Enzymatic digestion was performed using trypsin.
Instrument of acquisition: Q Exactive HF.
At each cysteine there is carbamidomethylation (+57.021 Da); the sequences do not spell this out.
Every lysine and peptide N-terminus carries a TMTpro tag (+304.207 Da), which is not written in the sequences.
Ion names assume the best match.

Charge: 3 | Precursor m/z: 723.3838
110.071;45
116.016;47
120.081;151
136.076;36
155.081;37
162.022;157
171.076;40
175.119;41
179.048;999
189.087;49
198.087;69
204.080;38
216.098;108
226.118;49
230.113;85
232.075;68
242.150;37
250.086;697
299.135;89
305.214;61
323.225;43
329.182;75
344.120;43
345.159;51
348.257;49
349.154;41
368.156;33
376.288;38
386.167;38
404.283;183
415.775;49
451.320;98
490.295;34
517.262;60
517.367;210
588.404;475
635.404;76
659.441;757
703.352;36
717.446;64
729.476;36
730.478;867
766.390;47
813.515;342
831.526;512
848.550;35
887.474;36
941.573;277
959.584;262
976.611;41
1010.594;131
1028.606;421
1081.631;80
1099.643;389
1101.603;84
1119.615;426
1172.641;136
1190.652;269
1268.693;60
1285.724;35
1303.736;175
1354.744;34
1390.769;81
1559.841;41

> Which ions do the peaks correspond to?
  179.048 y1+
  250.086 y2+
  349.154 y3+
  404.283 b1+
  517.367 b2+
  588.404 b3+
  659.441 b4+
  730.478 b5+
  831.526 b6+
  959.584 b7+
  1119.615 b8+
  1190.652 b9+
  1303.736 b10+
  1390.769 b11+
  232.075 y2-H2O+
  813.515 b6-H2O+
  941.573 b7-H2O+
  1101.603 b8-H2O+
  1172.641 b9-H2O+
  1285.724 b10-H2O+
  376.288 a1+
  171.076 int ST-H2O
  189.087 int ST
  198.087 int SQ-H2O
  216.098 int SQ
  230.113 int TQ
  242.150 int QL
  329.182 int SQL
  345.159 int CAL
  305.214 cleaved tag

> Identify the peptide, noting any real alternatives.
VIAAATQCALSTSQLVAC - 99%